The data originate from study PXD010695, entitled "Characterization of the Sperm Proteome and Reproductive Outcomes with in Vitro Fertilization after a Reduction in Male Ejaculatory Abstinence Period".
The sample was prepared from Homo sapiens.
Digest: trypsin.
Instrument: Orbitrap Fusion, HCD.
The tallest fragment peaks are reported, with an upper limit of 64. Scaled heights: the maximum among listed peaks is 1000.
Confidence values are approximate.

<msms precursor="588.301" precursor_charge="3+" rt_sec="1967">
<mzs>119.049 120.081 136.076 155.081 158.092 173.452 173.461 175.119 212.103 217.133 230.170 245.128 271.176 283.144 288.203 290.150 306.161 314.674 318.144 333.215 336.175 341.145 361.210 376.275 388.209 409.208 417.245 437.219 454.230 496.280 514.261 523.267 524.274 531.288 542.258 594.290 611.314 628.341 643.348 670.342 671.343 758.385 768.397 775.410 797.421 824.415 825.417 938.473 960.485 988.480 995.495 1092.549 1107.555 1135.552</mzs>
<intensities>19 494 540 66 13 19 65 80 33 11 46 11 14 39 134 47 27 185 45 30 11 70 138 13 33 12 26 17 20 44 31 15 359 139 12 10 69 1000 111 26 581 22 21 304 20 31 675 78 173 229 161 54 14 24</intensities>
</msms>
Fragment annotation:
m/z 175.12: y1 +R
m/z 288.20: y2 +L
m/z 417.25: y3 +E
m/z 531.29: y4 +N
m/z 628.34: y5 +P
m/z 314.67: y5++
m/z 775.41: y6 +F
m/z 388.21: y6++
m/z 938.47: y7 +Y
m/z 995.50: y8 +G
m/z 1092.55: y9 +P
m/z 361.21: b1 +[+229.1629]-M
m/z 524.27: b2 +Y
m/z 671.34: b3 +F
m/z 768.40: b4 +P
m/z 825.42: b5 +G
m/z 988.48: b6 +Y
m/z 1135.55: b7 +F
m/z 158.09: y1-NH3
m/z 271.18: y2-NH3
m/z 514.26: y4-NH3
m/z 611.31: y5-NH3
m/z 306.16: y5-NH3++
m/z 758.39: y6-NH3
m/z 333.22: a1
m/z 496.28: a2
m/z 643.35: a3
m/z 797.42: a5
m/z 960.49: a6
m/z 1107.56: a7
m/z 155.08: internal-PG
m/z 212.10: internal-PN
m/z 217.13: internal-FP-CO
m/z 245.13: internal-FP
m/z 318.14: internal-PGY
m/z 341.15: internal-PNE
m/z 454.23: internal-PNEL
m/z 120.08: immonium F
m/z 136.08: immonium Y
m/z 230.17: cleaved tag
Possible sequences:
1) [+229.1629]-MYFPGYFPNELR (99%)
Mods: a TMT 6/10/11-plex tag on the N-terminus | Elemental formula: C82[13C]4H120N17[15N]O20S | Theoretical neutral mass: 1761.8752 Da | Order not fixed by the main ion series: none